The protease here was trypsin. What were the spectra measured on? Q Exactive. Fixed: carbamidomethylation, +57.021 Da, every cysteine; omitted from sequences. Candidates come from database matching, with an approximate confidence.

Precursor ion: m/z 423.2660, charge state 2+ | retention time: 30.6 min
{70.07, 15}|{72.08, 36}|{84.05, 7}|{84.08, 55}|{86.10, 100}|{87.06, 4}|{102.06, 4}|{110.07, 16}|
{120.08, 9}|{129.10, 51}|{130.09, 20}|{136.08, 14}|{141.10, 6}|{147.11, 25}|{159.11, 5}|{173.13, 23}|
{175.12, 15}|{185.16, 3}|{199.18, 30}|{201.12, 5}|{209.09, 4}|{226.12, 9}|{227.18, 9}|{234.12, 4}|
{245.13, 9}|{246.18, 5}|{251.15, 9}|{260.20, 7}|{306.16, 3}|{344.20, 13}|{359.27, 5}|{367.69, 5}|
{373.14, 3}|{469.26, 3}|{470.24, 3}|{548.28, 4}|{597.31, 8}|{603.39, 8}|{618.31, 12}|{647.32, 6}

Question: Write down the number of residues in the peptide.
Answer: Its length is 7 residues.

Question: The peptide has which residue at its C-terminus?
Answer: Residue: lysine (K).

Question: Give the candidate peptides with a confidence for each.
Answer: KNPFVLK - probable

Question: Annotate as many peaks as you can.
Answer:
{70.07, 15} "Imm-P"|{72.08, 36} "Imm-V"|{84.05, 7} "none"|{84.08, 55} "Imm-K-NH3"|{86.10, 100} "Imm-L/I"|{87.06, 4} "Imm-N"|{102.06, 4} "none"|{110.07, 16} "none"|
{120.08, 9} "Imm-F"|{129.10, 51} "y1-H2O"|{130.09, 20} "y1-NH3"|{136.08, 14} "none"|{141.10, 6} "none"|{147.11, 25} "y1"|{159.11, 5} "none"|{173.13, 23} "none"|
{175.12, 15} "none"|{185.16, 3} "none"|{199.18, 30} "none"|{201.12, 5} "none"|{209.09, 4} "none"|{226.12, 9} "b2-NH3"|{227.18, 9} "none"|{234.12, 4} "none"|
{245.13, 9} "int PF"|{246.18, 5} "none"|{251.15, 9} "none"|{260.20, 7} "y2"|{306.16, 3} "none"|{344.20, 13} "int PFV"|{359.27, 5} "y3"|{367.69, 5} "none"|
{373.14, 3} "none"|{469.26, 3} "b4-H2O"|{470.24, 3} "b4-NH3"|{548.28, 4} "none"|{597.31, 8} "none"|{603.39, 8} "y5"|{618.31, 12} "none"|{647.32, 6} "none"

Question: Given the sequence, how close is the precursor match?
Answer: The calculated value is m/z 423.2658, and the resulting error is +0.4 ppm.

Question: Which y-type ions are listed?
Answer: y1, y2, y3 and y5.

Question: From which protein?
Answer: Rho GDP-dissociation inhibitor 1 (arhgdia, A0A8C4IQL6), residues 111 to 117.

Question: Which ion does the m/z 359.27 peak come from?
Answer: The peak at m/z 359.27 is y3: the last 3 residues (VLK), charge 1+.